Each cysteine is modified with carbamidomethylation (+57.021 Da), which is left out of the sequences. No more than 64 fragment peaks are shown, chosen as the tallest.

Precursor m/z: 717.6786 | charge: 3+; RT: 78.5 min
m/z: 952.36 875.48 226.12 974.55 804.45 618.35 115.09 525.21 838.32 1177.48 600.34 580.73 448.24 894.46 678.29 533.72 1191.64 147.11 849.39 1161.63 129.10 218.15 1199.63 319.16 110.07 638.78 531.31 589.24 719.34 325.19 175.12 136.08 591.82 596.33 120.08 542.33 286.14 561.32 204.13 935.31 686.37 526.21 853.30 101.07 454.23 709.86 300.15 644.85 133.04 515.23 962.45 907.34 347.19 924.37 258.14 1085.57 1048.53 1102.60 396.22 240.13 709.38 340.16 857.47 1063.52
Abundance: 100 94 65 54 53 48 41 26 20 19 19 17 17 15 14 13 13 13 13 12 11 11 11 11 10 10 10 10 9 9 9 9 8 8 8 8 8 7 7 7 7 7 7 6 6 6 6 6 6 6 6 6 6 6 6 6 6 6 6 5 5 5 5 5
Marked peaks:
ion	m/z
y1 +K	147.11
y2 +A	218.15
y3 +E	347.19
y4 +T	448.24
y5 +I	561.32
y6 +G	618.35
y8 +SV	804.45
y9 +A	875.48
y10 +V	974.55
y11 +Q	1102.60
y12++ +P	600.34
b5	515.23
b6 +Y	678.29
b7 +C	838.32
b8 +N	952.36
b10 +PQ	1177.48
y1-H2O	129.10
y9-H2O	857.47
y11-NH3	1085.57
y12-NH3++	591.82
a8	924.37
internal-PQ	226.12
internal-VAS-H2O	240.13
internal-VAS	258.14
internal-PQV	325.19
internal-NPQ	340.16
internal-PQVA	396.22
imm Q	101.07
imm C(cam)	133.04
imm Y	136.08
Assignment: VPGCTYCNPQVASVGITEAK
How sure: 50%
Runners-up: VPGCTYCNPQVASVGLTEAK (confidence 50%)
The I/L forms fit the peaks equally well.
Measured neutral mass: 2150.014 Da

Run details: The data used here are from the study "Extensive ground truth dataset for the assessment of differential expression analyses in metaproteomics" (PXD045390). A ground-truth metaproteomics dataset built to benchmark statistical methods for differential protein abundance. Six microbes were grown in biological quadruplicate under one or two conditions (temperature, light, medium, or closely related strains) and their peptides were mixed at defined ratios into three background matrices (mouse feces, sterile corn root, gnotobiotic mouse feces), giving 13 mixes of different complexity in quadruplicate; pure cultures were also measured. Digestion of the proteins employed trypsin. These are HCD spectra acquired on Orbitrap Exploris 480.